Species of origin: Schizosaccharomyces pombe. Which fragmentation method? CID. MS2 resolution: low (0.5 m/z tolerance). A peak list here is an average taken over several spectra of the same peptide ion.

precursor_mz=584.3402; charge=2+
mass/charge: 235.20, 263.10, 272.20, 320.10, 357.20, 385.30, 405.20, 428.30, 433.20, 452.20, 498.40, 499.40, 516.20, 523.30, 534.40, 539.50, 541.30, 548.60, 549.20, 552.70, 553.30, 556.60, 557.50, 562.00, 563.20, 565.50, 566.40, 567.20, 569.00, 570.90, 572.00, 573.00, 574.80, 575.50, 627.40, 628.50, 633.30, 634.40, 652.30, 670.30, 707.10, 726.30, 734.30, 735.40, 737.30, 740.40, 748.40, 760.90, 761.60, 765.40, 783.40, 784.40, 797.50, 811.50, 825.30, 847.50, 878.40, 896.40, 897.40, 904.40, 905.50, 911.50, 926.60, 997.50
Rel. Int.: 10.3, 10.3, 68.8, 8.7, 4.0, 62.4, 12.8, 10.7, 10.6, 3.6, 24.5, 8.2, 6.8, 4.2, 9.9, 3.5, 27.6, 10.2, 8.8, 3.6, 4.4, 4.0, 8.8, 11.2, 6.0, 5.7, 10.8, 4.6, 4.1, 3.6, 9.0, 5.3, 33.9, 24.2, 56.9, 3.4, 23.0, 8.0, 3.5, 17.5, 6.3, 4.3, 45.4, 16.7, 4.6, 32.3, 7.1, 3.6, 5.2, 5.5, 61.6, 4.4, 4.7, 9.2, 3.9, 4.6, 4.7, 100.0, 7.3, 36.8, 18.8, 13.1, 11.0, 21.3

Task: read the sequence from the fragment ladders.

Taking the precursor at m/z 584.3402 with its charge of 2+, we get a neutral mass of 1166.666 Da.

For the y series, read from the C-terminus and start from water plus a proton (19.018):
y2 272.20: +253.18 = possibly P + R (order not shown)
y3 385.30: +113.10 = L/I
y4 498.40: +113.10 = L/I
y5 627.40: +129.00 = E
y6 740.40: +113.00 = L/I
y7 811.50: +71.10 = A
y8 926.60: +115.10 = D
y9 997.50: +70.90 = A
How far from the last y ion to MH+? 170.17 = possibly A + V, or G + L/I (order not shown)

b fragments, read from the N-terminus, starting with one proton (1.007):
b ion 357.20: +356.19 = residues left unassigned
b ion 428.30: +71.10 = A
b ion 541.30: +113.00 = L/I
b ion 670.30: +129.00 = E
b ion 783.40: +113.10 = L/I
b ion 896.40: +113.00 = L/I
Subtract the last b ion from the whole peptide (MH+, less water): 253.26 = possibly P + R (order not shown)

What the steps support is <170.17>ADALELL<253.18>; they leave the rest open. Leu and Ile weigh the same, so both are written L.

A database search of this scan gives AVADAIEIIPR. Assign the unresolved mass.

AV accounts for the 170.17 gap (calc. 170.106).
PR accounts for the 253.18 gap (calc. 253.154).
Its calculated mass is 1166.666 Da, and the precursor gives 1166.666.

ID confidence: 99%
Peaks accounted for: 272.20 is y2, 385.30 is y3, 498.40 is y4, 627.40 is y5, 740.40 is y6, 811.50 is y7, 926.60 is y8, 997.50 is y9, 357.20 is b4, 428.30 is b5, 541.30 is b6, 670.30 is b7, 783.40 is b8, 896.40 is b9, 523.30 is b6-H2O, 652.30 is b7-H2O, 765.40 is b8-H2O, 878.40 is b9-H2O, 575.50 is precursor-H2O^2, 499.40 is y4 iso1, 628.50 is y5 iso1, 784.40 is b8 iso1, 897.40 is b9 iso1